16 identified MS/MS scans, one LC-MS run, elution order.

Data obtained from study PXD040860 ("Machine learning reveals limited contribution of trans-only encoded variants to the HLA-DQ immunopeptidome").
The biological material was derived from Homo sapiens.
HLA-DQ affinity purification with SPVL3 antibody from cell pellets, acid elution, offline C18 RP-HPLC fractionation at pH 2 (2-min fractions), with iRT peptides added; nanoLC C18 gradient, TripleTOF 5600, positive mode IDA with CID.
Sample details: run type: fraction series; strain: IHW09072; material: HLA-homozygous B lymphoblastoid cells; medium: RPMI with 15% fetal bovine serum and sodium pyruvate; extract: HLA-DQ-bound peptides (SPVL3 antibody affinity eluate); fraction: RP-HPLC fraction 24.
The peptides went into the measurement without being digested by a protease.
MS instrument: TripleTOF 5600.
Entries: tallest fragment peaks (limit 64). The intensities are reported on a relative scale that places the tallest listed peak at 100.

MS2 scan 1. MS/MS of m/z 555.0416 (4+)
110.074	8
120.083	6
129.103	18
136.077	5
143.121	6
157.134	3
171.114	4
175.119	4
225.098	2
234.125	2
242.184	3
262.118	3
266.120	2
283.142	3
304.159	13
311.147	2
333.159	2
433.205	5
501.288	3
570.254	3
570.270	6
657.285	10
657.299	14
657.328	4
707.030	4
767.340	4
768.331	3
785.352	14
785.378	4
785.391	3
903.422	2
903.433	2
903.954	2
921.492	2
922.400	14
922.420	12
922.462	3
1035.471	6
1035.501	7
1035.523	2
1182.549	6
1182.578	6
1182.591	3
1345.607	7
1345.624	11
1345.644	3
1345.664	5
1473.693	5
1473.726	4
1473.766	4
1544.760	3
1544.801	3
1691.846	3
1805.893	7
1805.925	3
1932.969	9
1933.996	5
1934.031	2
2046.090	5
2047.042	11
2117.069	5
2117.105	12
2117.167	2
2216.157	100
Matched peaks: {"y1 +R": 175.119, "y2 +E": 304.159, "y3 +E": 433.205, "y4 +H": 570.270, "y5 +S": 657.299, "y6 +Q": 785.352, "y7 +H": 922.420, "y8 +L": 1035.501, "y9 +F": 1182.578, "y10 +Y": 1345.624, "y11 +K": 1473.726, "y12 +A": 1544.760, "y13 +F": 1691.846, "y14 +N": 1805.893, "y14 2+": 903.433, "y15 +K": 1933.996, "y16 +L": 2047.042, "b2 +VA": 171.114, "y6-H2O": 767.340, "y6-NH3": 768.331, "a2": 143.121, "NFA internal": 333.159, "H immonium": 110.074, "F immonium": 120.083, "Y immonium": 136.077}
First choice: VALKNFAKYFLHQSHEER (99%)
Formula: C102H153N29O27
Share of listed intensity explained: 37%
Source protein: Ferritin heavy chain (FTH1, P02794)
Species: Homo sapiens
Precursor neutral mass: 2216.137 Da
Residues whose order the peaks leave open: V1-A2

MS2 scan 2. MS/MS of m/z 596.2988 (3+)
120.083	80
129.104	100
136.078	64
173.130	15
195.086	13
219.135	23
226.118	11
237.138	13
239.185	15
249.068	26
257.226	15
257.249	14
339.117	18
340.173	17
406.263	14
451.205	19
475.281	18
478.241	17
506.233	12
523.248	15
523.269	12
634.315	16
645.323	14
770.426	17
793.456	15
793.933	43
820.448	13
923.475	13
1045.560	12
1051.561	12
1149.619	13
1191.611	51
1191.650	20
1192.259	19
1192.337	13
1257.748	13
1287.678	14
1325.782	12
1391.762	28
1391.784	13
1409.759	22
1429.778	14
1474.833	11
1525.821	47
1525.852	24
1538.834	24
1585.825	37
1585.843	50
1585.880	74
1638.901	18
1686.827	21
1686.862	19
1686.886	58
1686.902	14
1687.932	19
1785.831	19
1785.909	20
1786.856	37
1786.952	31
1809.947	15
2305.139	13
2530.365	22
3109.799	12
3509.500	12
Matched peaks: {"y2 +DD": 249.068, "b4": 506.233, "b5 +K": 634.315, "b8 +AFA": 923.475, "b9 +K": 1051.561, "b13": 1391.784, "b14 +M[Oxidation]": 1538.834, "a4": 478.241, "precursor": 1786.856, "F immonium": 120.083}
First choice: RDSFKAFAKALGVM[Oxidation]DD (90%)
Formula: C78H123N21O25S
Share of listed intensity explained: 17%
Source protein: Alpha-1,3-mannosyl-glycoprotein 2-beta-N-acetylglucosaminyltransferase (MGAT1, P26572)
Species: Homo sapiens
Precursor neutral mass: 1785.875 Da
Residues whose order the peaks leave open: R1-F4, A6-A8, A10-V13

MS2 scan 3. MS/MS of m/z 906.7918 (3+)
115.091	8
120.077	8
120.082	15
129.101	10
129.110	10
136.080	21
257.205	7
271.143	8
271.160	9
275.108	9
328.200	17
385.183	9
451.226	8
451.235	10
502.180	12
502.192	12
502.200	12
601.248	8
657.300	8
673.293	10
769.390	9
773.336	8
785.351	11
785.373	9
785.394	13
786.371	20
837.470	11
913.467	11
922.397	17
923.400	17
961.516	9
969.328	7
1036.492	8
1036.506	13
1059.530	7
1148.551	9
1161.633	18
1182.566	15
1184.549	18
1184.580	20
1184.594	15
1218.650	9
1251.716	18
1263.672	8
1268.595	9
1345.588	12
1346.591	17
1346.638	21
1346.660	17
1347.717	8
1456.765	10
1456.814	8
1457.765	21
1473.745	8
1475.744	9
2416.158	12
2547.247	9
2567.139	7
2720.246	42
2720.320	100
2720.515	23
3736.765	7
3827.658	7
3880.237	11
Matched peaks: {"y5": 657.300, "y6 +Q": 785.351, "y7 +H": 922.397, "y9 +FL": 1182.566, "y10 +Y": 1345.588, "y10 2+": 673.293, "y11 +K": 1473.745, "y17 2+": 1059.530, "b4": 502.192, "b5 +V": 601.248, "b7 +AL": 785.373, "b8 +K": 913.467, "F immonium": 120.082, "R immonium": 129.110, "y7 13C": 923.400, "y10 13C": 1346.591}
First choice: DRDDVALKNFAKYFLHQSHEER (90%)
Formula: C120H180N36O37
Share of listed intensity explained: 22%
Source protein: Ferritin heavy chain (FTH1, P02794)
Species: Homo sapiens
Precursor neutral mass: 2717.354 Da
Residues whose order the peaks leave open: D1-D4, A6-L7, N9-A11, F14-L15, S18-R22

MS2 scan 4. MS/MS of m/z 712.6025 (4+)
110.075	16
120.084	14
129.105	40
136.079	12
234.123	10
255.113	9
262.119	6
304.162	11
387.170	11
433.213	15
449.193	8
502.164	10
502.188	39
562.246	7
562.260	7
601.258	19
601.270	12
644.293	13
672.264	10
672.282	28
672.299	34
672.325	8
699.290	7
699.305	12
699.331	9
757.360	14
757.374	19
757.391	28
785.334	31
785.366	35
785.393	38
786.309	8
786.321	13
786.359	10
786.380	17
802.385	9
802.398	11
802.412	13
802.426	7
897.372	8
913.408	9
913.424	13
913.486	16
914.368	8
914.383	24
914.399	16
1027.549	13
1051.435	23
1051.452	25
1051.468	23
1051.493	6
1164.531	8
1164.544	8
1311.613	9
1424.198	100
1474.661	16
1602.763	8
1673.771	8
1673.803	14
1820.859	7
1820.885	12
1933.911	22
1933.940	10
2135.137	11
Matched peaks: {"y2 +RE": 304.162, "y3 +E": 433.213, "y4 +E": 562.246, "y5 +H": 699.305, "y6 +S": 786.321, "y7 +Q": 914.399, "y8 +H": 1051.452, "y9 +L": 1164.544, "y10 +F": 1311.613, "y11 +Y": 1474.661, "y12 +K": 1602.763, "y13 +A": 1673.803, "y14 +F": 1820.859, "b3 +DRD": 387.170, "b4 +D": 502.188, "b5 +V": 601.258, "b6 +A": 672.299, "b7 +L": 785.366, "b8 +K": 913.486, "y7-NH3": 897.372, "y7-NH3 2+": 449.193, "b2-NH3": 255.113, "a6": 644.293, "a7": 757.391, "precursor 2+": 1424.198}
First choice: DRDDVALKNFAKYFLHQSHEERE (99%)
Formula: C125H187N37O40
Share of listed intensity explained: 46%
Source protein: Ferritin heavy chain (FTH1, P02794)
Species: Homo sapiens
Precursor neutral mass: 2846.381 Da
Residues whose order the peaks leave open: D1-D3, R22-E23

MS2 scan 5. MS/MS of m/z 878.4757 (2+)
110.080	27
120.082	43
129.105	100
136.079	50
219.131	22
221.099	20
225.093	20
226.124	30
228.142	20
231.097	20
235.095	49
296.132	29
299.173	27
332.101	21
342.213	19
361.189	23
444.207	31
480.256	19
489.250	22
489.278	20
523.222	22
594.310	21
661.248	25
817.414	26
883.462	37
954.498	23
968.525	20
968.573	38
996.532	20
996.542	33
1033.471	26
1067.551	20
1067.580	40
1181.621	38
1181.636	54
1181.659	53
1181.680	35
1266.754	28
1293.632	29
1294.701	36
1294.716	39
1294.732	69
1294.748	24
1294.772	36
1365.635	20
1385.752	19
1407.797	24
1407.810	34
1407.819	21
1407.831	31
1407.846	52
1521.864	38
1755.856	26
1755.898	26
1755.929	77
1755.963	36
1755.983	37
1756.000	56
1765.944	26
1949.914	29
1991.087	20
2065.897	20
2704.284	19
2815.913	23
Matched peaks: {"y2 +SE": 235.095, "b3 +VKN": 342.213, "b4 +F": 489.278, "b8": 883.462, "b9 +I": 996.542, "b10 +A": 1067.580, "b11 +N": 1181.636, "b12 +I": 1294.732, "b13 +L": 1407.810, "b14 +N": 1521.864, "y3-NH3": 332.101, "y4-H2O": 444.207, "a9": 968.573, "precursor": 1755.929, "ASH internal": 296.132, "IAN internal": 299.173, "NFV internal": 361.189, "F immonium": 120.082}
First choice: VKNFVASHIANILNSE (98%)
Formula: C78H126N22O24
Share of listed intensity explained: 33%
Source protein: Apolipoprotein B-100 (APOB, P04114)
Species: Homo sapiens
Precursor neutral mass: 1754.937 Da
Residues whose order the peaks leave open: V1-N3, V5-H8, S15-E16

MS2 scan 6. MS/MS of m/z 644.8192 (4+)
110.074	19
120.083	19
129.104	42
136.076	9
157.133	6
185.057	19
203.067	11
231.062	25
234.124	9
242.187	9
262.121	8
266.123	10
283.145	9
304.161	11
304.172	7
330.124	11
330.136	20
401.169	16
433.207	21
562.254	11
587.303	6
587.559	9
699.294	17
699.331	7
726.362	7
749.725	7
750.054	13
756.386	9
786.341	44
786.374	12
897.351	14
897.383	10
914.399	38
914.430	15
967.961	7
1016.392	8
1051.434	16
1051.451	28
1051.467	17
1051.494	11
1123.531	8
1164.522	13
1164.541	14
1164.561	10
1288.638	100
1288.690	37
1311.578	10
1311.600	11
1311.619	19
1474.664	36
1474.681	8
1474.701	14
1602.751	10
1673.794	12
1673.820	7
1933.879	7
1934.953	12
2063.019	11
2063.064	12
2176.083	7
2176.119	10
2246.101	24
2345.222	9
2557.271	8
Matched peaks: {"y2 +RE": 304.161, "y3 +E": 433.207, "y4 +E": 562.254, "y5 +H": 699.294, "y6 +S": 786.341, "y7 +Q": 914.399, "y8 +H": 1051.451, "y9 +L": 1164.541, "y10 +F": 1311.600, "y11 +Y": 1474.664, "y12 +K": 1602.751, "y13 +A": 1673.794, "y15 +NF": 1934.953, "y15 2+": 967.961, "y16 +K": 2063.019, "y17 +L": 2176.083, "y18 3+ +A": 749.725, "y19 4+ +V": 587.303, "b2 +DD": 231.062, "b3 +V": 330.124, "b4 +A": 401.169, "b7 +LKN": 756.386, "y7-NH3": 897.383, "a2": 203.067, "precursor 2+": 1288.638, "NF-CO internal": 234.124, "LK internal": 242.187, "NF internal": 262.121, "HQ internal": 266.123, "H immonium": 110.074, "F immonium": 120.083, "Y immonium": 136.076, "y19 4+ 13C": 587.559, "y18 3+ 13C": 750.054}
First choice: DDVALKNFAKYFLHQSHEERE (99%)
Formula: C115H170N32O36
Share of listed intensity explained: 59%
Source protein: Ferritin heavy chain (FTH1, P02794)
Species: Homo sapiens
Precursor neutral mass: 2575.248 Da
Residues whose order the peaks leave open: R20-E21

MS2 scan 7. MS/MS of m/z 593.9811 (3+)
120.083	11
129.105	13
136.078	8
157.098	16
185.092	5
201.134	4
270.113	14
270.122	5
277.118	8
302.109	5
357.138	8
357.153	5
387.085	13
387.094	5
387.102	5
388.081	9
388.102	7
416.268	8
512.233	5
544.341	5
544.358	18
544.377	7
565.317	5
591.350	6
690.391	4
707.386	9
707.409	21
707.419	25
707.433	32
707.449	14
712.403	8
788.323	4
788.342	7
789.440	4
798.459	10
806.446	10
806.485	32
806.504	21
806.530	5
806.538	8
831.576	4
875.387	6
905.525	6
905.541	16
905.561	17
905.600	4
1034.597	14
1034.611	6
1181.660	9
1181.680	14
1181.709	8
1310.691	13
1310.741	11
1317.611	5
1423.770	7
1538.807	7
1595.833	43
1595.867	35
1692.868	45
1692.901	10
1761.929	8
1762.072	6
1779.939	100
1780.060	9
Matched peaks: {"y3 +RLQ": 416.268, "y4 +K": 544.358, "y5 +Y": 707.419, "y6 +V": 806.485, "y7 +V": 905.561, "y8 +E": 1034.597, "y9 +F": 1181.660, "y9 2+": 591.350, "y10 +E": 1310.691, "y11 +L": 1423.770, "y11 2+": 712.403, "y12 +D": 1538.807, "y13 +G": 1595.833, "y14 +P": 1692.901, "b2 +SP": 185.092, "b4 +GD": 357.138, "b8": 875.387, "y5-NH3": 690.391, "y6-NH3": 789.440, "a2": 157.098, "precursor": 1779.939, "PGD internal": 270.113, "PGDLE internal": 512.233, "F immonium": 120.083, "Y immonium": 136.078}
First choice: SPGDLEFEVVYKRLQ (99%)
Formula: C81H126N20O25
Share of listed intensity explained: 49%
Source protein: Cytokine receptor common subunit beta (CSF2RB, P32927)
Species: Homo sapiens
Precursor neutral mass: 1778.921 Da
Residues whose order the peaks leave open: R13-Q15

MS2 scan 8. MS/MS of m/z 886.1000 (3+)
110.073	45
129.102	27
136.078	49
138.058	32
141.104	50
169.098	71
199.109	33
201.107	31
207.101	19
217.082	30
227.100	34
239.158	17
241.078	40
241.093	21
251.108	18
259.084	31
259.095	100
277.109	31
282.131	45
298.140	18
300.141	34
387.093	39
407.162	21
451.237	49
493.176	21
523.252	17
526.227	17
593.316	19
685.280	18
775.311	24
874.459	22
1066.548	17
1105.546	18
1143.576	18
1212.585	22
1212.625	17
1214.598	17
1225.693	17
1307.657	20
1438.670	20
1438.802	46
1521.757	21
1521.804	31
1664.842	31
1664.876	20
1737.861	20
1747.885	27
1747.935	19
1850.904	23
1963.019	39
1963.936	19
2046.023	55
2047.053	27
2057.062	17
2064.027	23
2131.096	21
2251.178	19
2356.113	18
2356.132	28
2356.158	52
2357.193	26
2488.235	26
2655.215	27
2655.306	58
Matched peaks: {"y2 +EE": 277.109, "y4 +SE": 493.176, "y10": 1143.576, "y11 +A": 1214.598, "y19": 2131.096, "y21 +PE": 2357.193, "y22 +M": 2488.235, "b2 +AP": 169.098, "b3 +M": 300.141, "b5 +PE": 526.227, "b16": 1737.861, "b17 +I": 1850.904, "b18 +L": 1963.936, "b21 +TVS": 2251.178, "y2-H2O": 259.095, "b3-H2O": 282.131, "b19-H2O": 2047.053, "a2": 141.104, "PQAPG internal": 451.237, "PEPQA internal": 523.252, "H immonium": 110.073, "Y immonium": 136.078}
First choice: APMPEPQAPGRYFAHSILTVSEEE (90%)
Formula: C118H178N30O38S
Share of listed intensity explained: 40%
Precursor neutral mass: 2655.278 Da
Residues whose order the peaks leave open: A1-P2, P4-E5, P6-F13, H15-S16, T19-V20

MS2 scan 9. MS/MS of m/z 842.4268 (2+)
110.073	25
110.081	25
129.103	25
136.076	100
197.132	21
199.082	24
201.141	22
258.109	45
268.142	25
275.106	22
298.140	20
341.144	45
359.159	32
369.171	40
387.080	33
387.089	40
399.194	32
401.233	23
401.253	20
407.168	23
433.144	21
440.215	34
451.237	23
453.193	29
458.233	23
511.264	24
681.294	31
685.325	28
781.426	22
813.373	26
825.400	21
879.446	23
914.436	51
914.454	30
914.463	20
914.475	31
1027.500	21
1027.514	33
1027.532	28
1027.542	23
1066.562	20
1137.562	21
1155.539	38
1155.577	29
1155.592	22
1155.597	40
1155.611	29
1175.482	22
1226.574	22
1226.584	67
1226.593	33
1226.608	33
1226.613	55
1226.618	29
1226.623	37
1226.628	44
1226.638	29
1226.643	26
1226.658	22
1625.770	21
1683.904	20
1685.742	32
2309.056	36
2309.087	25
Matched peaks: {"y5": 685.325, "y6 +Q": 813.373, "y7 +T": 914.436, "y8 +I": 1027.514, "y9 +Q": 1155.577, "y10 +A": 1226.618, "b3 +AAD": 258.109, "b4 +T": 359.159, "b5 +V": 458.233, "b11": 1155.611, "b4-H2O": 341.144, "b5-H2O": 440.215, "b6-H2O": 511.264, "Y immonium": 136.076}
First choice: AADTVAQITQRFYEA (99%)
Formula: C74H114N20O25
Share of listed intensity explained: 27%
Source protein: HLA class I histocompatibility antigen, alpha chain F (HLA-F, P30511)
Species: Homo sapiens
Precursor neutral mass: 1682.839 Da
Residues whose order the peaks leave open: A1-D3, F12-A15

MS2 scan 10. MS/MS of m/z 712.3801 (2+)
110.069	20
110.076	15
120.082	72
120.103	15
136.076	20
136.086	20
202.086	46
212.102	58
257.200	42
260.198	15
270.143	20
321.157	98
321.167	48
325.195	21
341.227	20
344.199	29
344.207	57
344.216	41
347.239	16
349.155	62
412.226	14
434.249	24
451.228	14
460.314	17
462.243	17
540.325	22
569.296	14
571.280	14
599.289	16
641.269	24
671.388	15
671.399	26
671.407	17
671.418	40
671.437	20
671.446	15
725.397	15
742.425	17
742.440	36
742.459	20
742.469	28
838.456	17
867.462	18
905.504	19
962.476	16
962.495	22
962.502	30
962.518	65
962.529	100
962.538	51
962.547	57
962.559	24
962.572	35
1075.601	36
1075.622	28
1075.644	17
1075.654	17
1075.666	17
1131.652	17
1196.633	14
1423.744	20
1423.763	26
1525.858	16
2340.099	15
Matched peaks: {"y2 +KL": 260.198, "y3 +S": 347.239, "y4 +L": 460.314, "y6 +PN": 671.407, "y7 +A": 742.440, "y8 +Y": 905.504, "y9 +G": 962.529, "y10 +I": 1075.622, "b3 +SGG": 202.086, "b4 +F": 349.155, "b5 +I": 462.243, "y7-NH3": 725.397, "a4": 321.157, "precursor": 1423.763, "PNLS internal": 412.226, "F immonium": 120.082, "Y immonium": 136.076}
First choice: SGGFIGYAPNLSKL (99%)
Formula: C66H102N16O19
Share of listed intensity explained: 34%
Source protein: Procollagen-lysine,2-oxoglutarate 5-dioxygenase 1 (PLOD1, Q02809)
Species: Homo sapiens
Precursor neutral mass: 1422.746 Da
Residues whose order the peaks leave open: S1-G3, P9-N10, K13-L14

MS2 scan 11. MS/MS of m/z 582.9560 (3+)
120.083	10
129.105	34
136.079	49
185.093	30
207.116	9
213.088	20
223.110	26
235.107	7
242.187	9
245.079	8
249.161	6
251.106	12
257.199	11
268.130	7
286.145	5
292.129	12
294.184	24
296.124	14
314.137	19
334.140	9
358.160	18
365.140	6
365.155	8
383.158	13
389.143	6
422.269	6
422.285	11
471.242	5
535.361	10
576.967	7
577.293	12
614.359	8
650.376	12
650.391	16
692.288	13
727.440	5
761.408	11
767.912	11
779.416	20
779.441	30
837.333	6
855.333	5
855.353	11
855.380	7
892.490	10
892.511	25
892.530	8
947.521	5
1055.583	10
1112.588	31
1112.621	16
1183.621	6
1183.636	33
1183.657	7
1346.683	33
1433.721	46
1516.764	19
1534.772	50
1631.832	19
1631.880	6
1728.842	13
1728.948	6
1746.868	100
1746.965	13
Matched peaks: {"y2 +KF": 294.184, "y3 +K": 422.269, "y4 +L": 535.361, "y5 +D": 650.391, "y6 +E": 779.441, "y7 +I": 892.511, "y8 +Y": 1055.583, "y9 +G": 1112.588, "y10 +A": 1183.636, "y11 +Y": 1346.683, "y12 +S": 1433.721, "y13 +T": 1534.772, "y13 2+": 767.912, "y14 +P": 1631.832, "b2 +DP": 213.088, "b3 +T": 314.137, "b7": 692.288, "b8 +Y": 855.353, "y6-H2O": 761.408, "y13-H2O": 1516.764, "b3-H2O": 296.124, "b4-H2O": 383.158, "b8-H2O": 837.333, "a2": 185.093, "a3": 286.145, "precursor-H2O 3+": 576.967, "precursor-NH3 3+": 577.293, "precursor": 1746.868, "YA-CO internal": 207.116, "SY-CO internal": 223.110, "YA internal": 235.107, "LK internal": 242.187, "ED internal": 245.079, "SY internal": 251.106, "KK internal": 257.199, "YAG internal": 292.129, "IED internal": 358.160, "IEDL internal": 471.242, "F immonium": 120.083}
First choice: DPTSYAGYIEDLKKF (99%)
Formula: C81H119N17O26
Share of listed intensity explained: 73%
Source protein: Sodium/potassium-transporting ATPase subunit beta-3 (ATP1B3, P54709)
Species: Homo sapiens
Precursor neutral mass: 1745.846 Da
Residues whose order the peaks leave open: K14-F15

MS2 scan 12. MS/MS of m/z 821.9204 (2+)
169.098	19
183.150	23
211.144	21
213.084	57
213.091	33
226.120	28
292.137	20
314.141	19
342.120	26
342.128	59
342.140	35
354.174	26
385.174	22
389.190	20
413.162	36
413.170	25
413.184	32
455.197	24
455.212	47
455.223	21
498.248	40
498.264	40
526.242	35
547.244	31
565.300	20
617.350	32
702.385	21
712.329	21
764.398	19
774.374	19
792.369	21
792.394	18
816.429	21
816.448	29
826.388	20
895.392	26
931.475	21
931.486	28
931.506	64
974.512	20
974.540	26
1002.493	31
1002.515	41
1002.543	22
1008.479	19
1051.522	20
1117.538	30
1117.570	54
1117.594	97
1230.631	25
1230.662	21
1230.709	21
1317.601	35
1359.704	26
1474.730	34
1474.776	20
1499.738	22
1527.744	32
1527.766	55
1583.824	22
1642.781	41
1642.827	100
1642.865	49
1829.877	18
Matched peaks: {"y6": 617.350, "y9 +NSL": 931.506, "y10 +W": 1117.570, "y11 +L": 1230.662, "y12 +E": 1359.704, "y13 +D": 1474.730, "b2 +AP": 169.098, "b4 +DE": 413.170, "b5 +L": 526.242, "b6 +W": 712.329, "b7 +N": 826.388, "b12": 1317.601, "b14 +PI": 1527.766, "b14 2+": 764.398, "y2-H2O": 211.144, "b8-H2O": 895.392, "b9-H2O": 1008.479, "a4": 385.174, "a5": 498.264, "precursor": 1642.827, "GPH internal": 292.137, "PDE internal": 342.128, "GPHP internal": 389.190, "PDEL internal": 455.212}
First choice: APDELWNSLGPHPIP (99%)
Formula: C76H111N19O22
Share of listed intensity explained: 42%
Source protein: Exostosin-like 2 (EXTL2, Q9UBQ6)
Species: Homo sapiens
Precursor neutral mass: 1641.826 Da
Residues whose order the peaks leave open: A1-P2, S8-L9, G10-H12, P13-I14

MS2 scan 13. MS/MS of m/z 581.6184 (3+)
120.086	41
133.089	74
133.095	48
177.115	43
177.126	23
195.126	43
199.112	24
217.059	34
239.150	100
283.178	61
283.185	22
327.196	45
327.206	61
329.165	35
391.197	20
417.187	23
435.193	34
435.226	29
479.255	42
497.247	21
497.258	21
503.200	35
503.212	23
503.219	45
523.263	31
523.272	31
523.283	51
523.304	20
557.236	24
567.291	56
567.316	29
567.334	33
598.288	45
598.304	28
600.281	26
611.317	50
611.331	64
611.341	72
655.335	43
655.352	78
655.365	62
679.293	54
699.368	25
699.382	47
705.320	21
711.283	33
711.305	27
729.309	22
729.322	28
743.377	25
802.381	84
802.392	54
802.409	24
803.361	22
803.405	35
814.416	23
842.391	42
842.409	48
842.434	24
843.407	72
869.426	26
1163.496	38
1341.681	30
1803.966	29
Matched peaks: {"y4": 497.247, "y5 +T": 598.288, "y7 +GF": 802.381, "b6": 729.309, "b7 +I": 842.391, "b4-H2O": 435.193, "b6-H2O": 711.305}
First choice: EPPEFEIVGFTNHIN (90%)
Formula: C80H115N19O25
Share of listed intensity explained: 11%
Source protein: Interferon alpha/beta receptor 2 (IFNAR2, P48551)
Species: Homo sapiens
Precursor neutral mass: 1741.833 Da
Residues whose order the peaks leave open: E1-E6, G9-F10, N12-N15

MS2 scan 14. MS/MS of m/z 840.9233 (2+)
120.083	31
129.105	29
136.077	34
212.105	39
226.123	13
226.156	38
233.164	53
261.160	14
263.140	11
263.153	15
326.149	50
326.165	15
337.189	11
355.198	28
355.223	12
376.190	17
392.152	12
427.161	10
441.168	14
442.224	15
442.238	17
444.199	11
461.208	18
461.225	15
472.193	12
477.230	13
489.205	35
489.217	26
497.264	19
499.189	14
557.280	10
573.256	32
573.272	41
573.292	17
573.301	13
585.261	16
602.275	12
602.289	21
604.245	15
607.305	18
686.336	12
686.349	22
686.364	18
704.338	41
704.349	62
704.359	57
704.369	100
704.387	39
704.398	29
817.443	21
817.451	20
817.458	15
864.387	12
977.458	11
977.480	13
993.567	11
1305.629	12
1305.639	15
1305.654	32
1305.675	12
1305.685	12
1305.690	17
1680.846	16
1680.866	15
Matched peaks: {"y2 +ML": 263.140, "y5 +KES": 607.305, "y6 +P": 704.369, "y7 +L": 817.451, "y11": 1305.654, "b2 +IF": 261.160, "b3 +D": 376.190, "b7": 864.387, "b8 +L": 977.480, "y4-H2O": 461.208, "y6-H2O": 686.349, "a2": 233.164, "precursor": 1680.846, "PNN internal": 326.149, "PKE-H2O internal": 337.189, "PKE internal": 355.198, "NNY internal": 392.152, "DPNN internal": 441.168, "PKES internal": 442.224, "PNNY internal": 489.205, "PKESM internal": 573.272, "PNNYL internal": 602.289, "F immonium": 120.083, "Y immonium": 136.077}
First choice: IFDPNNYLPKESML (90%)
Formula: C77H117N17O23S
Share of listed intensity explained: 44%
Source protein: Apolipoprotein B-100 (APOB, P04114)
Species: Homo sapiens
Precursor neutral mass: 1679.832 Da
Residues whose order the peaks leave open: I1-F2, P4-Y7, K10-S12, M13-L14

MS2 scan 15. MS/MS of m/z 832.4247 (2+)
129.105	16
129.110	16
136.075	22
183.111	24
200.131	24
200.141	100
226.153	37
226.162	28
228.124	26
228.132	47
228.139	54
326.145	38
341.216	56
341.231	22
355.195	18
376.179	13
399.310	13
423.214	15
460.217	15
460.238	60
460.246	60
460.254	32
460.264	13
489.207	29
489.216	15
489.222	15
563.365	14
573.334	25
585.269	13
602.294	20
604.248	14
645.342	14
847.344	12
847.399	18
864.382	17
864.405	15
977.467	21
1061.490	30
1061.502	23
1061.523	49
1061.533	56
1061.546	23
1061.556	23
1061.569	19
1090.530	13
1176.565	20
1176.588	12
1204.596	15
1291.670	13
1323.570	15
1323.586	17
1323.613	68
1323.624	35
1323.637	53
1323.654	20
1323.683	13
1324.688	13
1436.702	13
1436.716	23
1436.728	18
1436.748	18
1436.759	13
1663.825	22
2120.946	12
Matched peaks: {"y4": 460.238, "y5 +L": 573.334, "y9": 1061.523, "y10 +D": 1176.565, "y11 +F": 1323.624, "y12 +I": 1436.702, "b2 +NL": 228.132, "b3 +I": 341.216, "b10": 1204.596, "a2": 200.141, "a10": 1176.588, "precursor": 1663.825, "PNN internal": 326.145, "PKE internal": 355.195, "PNNY internal": 489.207, "PNNYL internal": 602.294, "Y immonium": 136.075}
First choice: NLIFDPNNYLPKES (90%)
Formula: C76H114N18O24
Share of listed intensity explained: 35%
Source protein: Apolipoprotein B-100 (APOB, P04114)
Species: Homo sapiens
Precursor neutral mass: 1662.835 Da
Residues whose order the peaks leave open: N1-L2, P6-Y9, P11-S14

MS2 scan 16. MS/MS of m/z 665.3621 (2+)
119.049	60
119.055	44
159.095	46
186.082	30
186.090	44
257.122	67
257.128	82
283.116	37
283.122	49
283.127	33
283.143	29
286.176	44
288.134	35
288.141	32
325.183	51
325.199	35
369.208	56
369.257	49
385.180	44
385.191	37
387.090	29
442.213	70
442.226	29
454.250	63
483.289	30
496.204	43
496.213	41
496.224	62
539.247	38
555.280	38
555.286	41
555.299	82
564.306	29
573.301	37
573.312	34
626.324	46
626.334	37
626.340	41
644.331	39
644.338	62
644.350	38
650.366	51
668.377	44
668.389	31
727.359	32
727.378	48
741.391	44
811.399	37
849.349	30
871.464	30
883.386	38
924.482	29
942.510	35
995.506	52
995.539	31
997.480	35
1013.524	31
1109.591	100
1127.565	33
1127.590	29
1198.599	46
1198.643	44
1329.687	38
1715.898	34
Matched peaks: {"y7": 644.338, "b3 +LAT": 286.176, "b5 +WT": 573.301, "b8 +IQG": 871.464, "b9 +A": 942.510, "b10 +A": 1013.524, "b11 +N": 1127.590, "b12 +A": 1198.643, "y5-NH3": 442.226, "b4-H2O": 454.250, "b5-H2O": 555.299, "b6-H2O": 668.377, "b9-H2O": 924.482, "b10-H2O": 995.539, "b11-H2O": 1109.591, "QGA internal": 257.122}
First choice: LATWTIQGAANAL (99%)
Formula: C60H96N16O18
Share of listed intensity explained: 27%
Source protein: Transferrin receptor protein 1 (TFRC, P02786)
Species: Homo sapiens
Precursor neutral mass: 1328.710 Da
Residues whose order the peaks leave open: L1-T3, W4-T5, Q7-G8